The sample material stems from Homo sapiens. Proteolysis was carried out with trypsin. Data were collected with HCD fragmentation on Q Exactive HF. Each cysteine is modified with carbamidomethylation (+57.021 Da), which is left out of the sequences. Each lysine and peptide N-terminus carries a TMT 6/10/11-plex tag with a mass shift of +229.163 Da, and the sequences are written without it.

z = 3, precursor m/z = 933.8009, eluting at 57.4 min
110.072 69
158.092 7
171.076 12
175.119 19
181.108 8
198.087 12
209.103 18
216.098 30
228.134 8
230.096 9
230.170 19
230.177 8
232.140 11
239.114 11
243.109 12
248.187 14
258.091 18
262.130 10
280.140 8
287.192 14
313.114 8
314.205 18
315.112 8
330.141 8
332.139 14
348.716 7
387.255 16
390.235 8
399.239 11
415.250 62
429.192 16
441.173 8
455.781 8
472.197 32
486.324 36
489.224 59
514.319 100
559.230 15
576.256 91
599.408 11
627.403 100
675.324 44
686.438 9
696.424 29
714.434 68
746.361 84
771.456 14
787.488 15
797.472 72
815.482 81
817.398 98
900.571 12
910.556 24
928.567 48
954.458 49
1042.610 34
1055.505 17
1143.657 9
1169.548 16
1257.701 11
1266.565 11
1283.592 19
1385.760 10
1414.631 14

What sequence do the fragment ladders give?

The precursor has m/z 933.8009 and charge 3+, which gives a neutral mass of 2798.381 Da.

With water plus a proton (19.018) as the starting point, the y ladder from the C-terminus reads:
y1 175.119: +156.101 = R
y2 232.140: +57.021 = G
y4 489.224: +257.084 = a mass that would fit C(+57.02) + P, or E + Q
y5 576.256: +87.032 = S
y6 675.324: +99.068 = V
y7 746.361: +71.037 = A
y8 817.398: +71.037 = A
y9 954.458: +137.060 = H
y10 1055.505: +101.047 = T
y11 1169.548: +114.043 = N
y12 1283.592: +114.044 = N
y13 1414.631: +131.039 = M
Whole peptide (MH+) minus the last y ion: 1384.76 = a gap, left open

Start at 1.007 (a proton) and follow the b series from the N-terminus:
b1 287.192: +286.185 = G with the terminal +229.16
b2 415.250: +128.058 = Q
b3 514.319: +99.069 = V
b4 627.403: +113.084 = L/I
b5 714.434: +87.031 = S
b6 815.482: +101.048 = T
b7 928.567: +113.085 = L/I
b8 1042.610: +114.043 = N
b9 1143.657: +101.047 = T
b10 1257.701: +114.044 = N
b11 1385.760: +128.059 = Q

What the steps support is GQVLSTLNTNQMNNTHAAVS<257.084>GR; they leave the rest open. L is written for L/I.

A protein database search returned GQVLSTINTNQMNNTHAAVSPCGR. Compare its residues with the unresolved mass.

The gap of 257.084 is PC[Carbamidomethyl], calculated 257.083.
Its calculated mass is 2798.375 Da, and the precursor gives 2798.381.

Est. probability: 99%
Annotation: Imm-H 110.07, y1-NH3 158.09, y1 175.12, internal HA-CO 181.11, internal NT-H2O 198.09, internal HA 209.10, internal NT 216.10, internal QV 228.13, internal PC-CO 230.10, tag ion 230.17, y2 232.14, internal TH 239.11, internal NQ 243.11, internal PC 258.09, internal HAA 280.14, b1 287.19, internal PCG 315.11, internal NTN 330.14, a2 387.26, b2 415.25, y4-NH3 472.20, a3 486.32, y4 489.22, b3 514.32, y5-NH3 559.23, y5 576.26, a4 599.41, b4 627.40, y6 675.32, a5 686.44, b5-H2O 696.42, b5 714.43, y7 746.36, a6 787.49, b6-H2O 797.47, b6 815.48, y8 817.40, a7 900.57, b7-H2O 910.56, b7 928.57, y9 954.46, b8 1042.61, y10 1055.51, b9 1143.66, y11 1169.55, b10 1257.70, y12-NH3 1266.57, y12 1283.59, b11 1385.76, y13 1414.63